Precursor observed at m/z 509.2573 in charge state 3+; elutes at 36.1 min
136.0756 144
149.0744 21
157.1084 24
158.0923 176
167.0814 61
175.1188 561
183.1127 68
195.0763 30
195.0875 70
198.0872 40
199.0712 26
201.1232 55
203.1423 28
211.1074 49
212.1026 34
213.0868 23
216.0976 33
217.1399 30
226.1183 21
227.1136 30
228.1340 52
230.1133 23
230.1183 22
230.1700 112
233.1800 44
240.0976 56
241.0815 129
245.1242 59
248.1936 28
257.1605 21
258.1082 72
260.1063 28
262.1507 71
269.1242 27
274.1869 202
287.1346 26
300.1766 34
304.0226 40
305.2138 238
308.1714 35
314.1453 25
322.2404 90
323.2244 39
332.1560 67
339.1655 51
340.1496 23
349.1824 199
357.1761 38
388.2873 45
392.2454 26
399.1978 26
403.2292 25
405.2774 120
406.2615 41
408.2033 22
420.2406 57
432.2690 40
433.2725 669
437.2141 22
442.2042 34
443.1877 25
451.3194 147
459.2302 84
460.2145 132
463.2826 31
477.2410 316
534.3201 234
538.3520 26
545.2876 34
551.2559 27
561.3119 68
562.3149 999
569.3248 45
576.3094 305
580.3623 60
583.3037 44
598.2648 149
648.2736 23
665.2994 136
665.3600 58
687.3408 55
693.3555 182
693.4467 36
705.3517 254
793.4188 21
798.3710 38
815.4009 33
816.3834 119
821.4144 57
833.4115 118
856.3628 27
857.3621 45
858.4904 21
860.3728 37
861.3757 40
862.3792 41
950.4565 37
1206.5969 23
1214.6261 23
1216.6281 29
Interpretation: (tmtpro)-QEMQEVQSSR - 99%
Modified residues: a TMTpro tag on the N-terminus; Chemical formula: C55[13C]7H105N17[15N]2O23S; Theoretical neutral mass: 1524.7527 Da; Matched intensity: 65%; Cleavages seen: 9 of 9; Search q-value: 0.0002; Protein: Heterogeneous nuclear ribonucleoproteins A2/B1 (Hnrnpa2b1, A7VJC2); Location: 191-200; Measured neutral mass: 1524.750 Da; Order not shown by the fragments: none
Labelled peaks:
157.1084 → y1-H2O
158.0923 → y1-NH3
175.1188 → y1
198.0872 → int. QS-H2O
216.0976 → int. QS
228.1340 → int. VQ
230.1133 → int. QE-CO
230.1183 → y4-H2O++
240.0976 → int. QE-H2O
245.1242 → y2-NH3
258.1082 → int. QE
260.1063 → int. MQ
262.1507 → y2
305.2138 → cleaved tag
332.1560 → y3-NH3
339.1655 → int. QEV-H2O
349.1824 → y3
357.1761 → int. QEV
405.2774 → a1
408.2033 → y7-H2O++
433.2725 → b1
459.2302 → y4-H2O
460.2145 → y4-NH3
477.2410 → y4
534.3201 → a2
545.2876 → b2-NH3
562.3149 → b2
576.3094 → y5
665.3600 → a3
687.3408 → y6-H2O
693.3555 → b3
705.3517 → y6
793.4188 → a4
815.4009 → y7-H2O
816.3834 → y7-NH3
821.4144 → b4
833.4115 → y7
950.4565 → b5

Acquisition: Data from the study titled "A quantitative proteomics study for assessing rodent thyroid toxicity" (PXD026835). The sample derives from Rattus norvegicus. enzyme=trypsin. These are HCD spectra acquired on Q Exactive HF.